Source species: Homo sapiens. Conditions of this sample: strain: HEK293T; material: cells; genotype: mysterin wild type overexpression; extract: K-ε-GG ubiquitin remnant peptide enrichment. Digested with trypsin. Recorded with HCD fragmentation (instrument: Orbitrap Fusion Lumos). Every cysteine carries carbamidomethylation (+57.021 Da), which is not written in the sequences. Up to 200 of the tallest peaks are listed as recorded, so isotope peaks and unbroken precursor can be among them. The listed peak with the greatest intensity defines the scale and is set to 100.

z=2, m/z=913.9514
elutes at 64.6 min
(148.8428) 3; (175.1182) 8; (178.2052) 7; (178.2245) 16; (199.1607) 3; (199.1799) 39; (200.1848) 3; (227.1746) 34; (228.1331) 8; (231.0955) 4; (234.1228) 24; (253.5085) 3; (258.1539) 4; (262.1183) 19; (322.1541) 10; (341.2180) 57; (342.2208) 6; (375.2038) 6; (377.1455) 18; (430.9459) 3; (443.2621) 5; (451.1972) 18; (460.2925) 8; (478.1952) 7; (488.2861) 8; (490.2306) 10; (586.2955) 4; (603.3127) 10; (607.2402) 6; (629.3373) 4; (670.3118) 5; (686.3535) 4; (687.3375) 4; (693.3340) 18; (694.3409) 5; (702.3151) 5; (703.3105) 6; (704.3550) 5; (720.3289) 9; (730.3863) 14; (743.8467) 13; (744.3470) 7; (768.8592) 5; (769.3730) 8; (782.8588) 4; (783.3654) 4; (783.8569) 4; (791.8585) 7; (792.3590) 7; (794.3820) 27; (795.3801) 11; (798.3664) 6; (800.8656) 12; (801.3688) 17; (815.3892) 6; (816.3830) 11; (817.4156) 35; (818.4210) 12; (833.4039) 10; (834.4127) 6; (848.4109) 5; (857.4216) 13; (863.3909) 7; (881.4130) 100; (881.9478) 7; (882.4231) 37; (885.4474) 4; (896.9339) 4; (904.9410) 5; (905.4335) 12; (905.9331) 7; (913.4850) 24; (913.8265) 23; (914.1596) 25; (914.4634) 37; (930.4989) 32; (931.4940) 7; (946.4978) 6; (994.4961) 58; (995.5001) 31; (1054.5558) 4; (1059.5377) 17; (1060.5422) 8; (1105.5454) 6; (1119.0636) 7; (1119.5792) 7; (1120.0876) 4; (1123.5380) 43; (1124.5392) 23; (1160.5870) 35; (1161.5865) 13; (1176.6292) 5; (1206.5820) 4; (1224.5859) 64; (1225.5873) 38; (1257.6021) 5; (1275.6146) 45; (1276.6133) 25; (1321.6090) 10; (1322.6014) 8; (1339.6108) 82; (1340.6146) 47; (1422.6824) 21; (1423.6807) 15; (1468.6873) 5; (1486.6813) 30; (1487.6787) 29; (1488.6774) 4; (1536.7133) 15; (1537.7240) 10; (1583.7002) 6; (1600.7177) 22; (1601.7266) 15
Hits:
#1 LLNFDTELSTK[GG]EM[Oxidation]R, probability 0.99
Modified residues: a diglycine remnant of ubiquitin on K11 and oxidation on M13
Chemical formula: C77H127N21O28S
Precursor error: +0.1 ppm
Share of listed intensity explained: 82%
Cleavages seen: 12 of 13
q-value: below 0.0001
Organism: Homo sapiens
Order not shown by the fragments: none
What each peak is: [(175.12, "y1"), (199.18, "a2"), (200.18, "a2 13C"), (227.17, "b2"), (228.13, "int. LN"), (231.10, "int. TE"), (234.12, "int. NF-CO"), (258.15, "y2-CH4SO"), (262.12, "int. NF"), (322.15, "y2"), (341.22, "b3"), (342.22, "b3 13C"), (375.20, "int. LNF"), (377.15, "int. NFD"), (451.20, "y3"), (460.29, "a4"), (478.20, "int. NFDT"), (488.29, "b4"), (490.23, "int. LNFD"), (603.31, "b5"), (629.34, "y4-CH4SO"), (670.31, "y10++"), (686.35, "b6-H2O"), (687.34, "b6-NH3"), (693.33, "y4"), (694.34, "y4 13C"), (704.36, "b6"), (730.39, "y5-CH4SO"), (743.85, "y11++"), (744.35, "y11++ 13C"), (791.86, "y12-H2O++"), (792.36, "y12-H2O++ 13C"), (794.38, "y5"), (795.38, "y5 13C"), (800.87, "y12++"), (801.37, "y12++ 13C"), (815.39, "b7-H2O"), (816.38, "b7-NH3"), (817.42, "y6-CH4SO"), (818.42, "y6-CH4SO 13C"), (833.40, "b7"), (834.41, "b7 13C"), (881.41, "y6"), (881.95, "prec-CH4SO++"), (882.42, "y6 13C"), (904.94, "prec-H2O++"), (905.43, "prec-NH3++"), (905.93, "prec-NH3++ 13C"), (930.50, "y7-CH4SO"), (931.49, "y7-CH4SO 13C"), (994.50, "y7"), (995.50, "y7 13C"), (1059.54, "y8-CH4SO"), (1060.54, "y8-CH4SO 13C"), (1123.54, "y8"), (1124.54, "y8 13C"), (1160.59, "y9-CH4SO"), (1161.59, "y9-CH4SO 13C"), (1206.58, "y9-H2O"), (1224.59, "y9"), (1225.59, "y9 13C"), (1275.61, "y10-CH4SO"), (1276.61, "y10-CH4SO 13C"), (1321.61, "y10-H2O"), (1322.60, "y10-H2O 13C"), (1339.61, "y10"), (1340.61, "y10 13C"), (1422.68, "y11-CH4SO"), (1423.68, "y11-CH4SO 13C"), (1486.68, "y11"), (1487.68, "y11 13C"), (1488.68, "y11 13C2"), (1583.70, "y12-NH3"), (1600.72, "y12"), (1601.73, "y12 13C")]